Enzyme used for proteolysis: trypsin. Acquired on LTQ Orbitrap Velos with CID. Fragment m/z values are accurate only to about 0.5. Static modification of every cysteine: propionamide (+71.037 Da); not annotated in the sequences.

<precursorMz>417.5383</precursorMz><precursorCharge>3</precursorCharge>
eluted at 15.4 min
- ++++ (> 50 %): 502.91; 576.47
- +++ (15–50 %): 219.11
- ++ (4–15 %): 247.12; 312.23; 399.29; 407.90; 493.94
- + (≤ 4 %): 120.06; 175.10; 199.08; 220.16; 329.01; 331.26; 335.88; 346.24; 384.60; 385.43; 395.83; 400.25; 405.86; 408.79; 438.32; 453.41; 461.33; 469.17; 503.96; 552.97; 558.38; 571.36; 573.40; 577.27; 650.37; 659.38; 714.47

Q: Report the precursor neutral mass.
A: It is 1249.593 Da, since (m/z − 1.00728) × 3 gives that value.

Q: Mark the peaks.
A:
y8(2+) 502.91
y9(2+) 576.47
a2 219.11
y8-18(2+) 493.94
b2 247.12
y7(2+) 438.32
y3 346.24

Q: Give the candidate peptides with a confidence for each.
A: VFEREEDAQK
Posterior probability: 0.99
Also possible: -

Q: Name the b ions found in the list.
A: b2.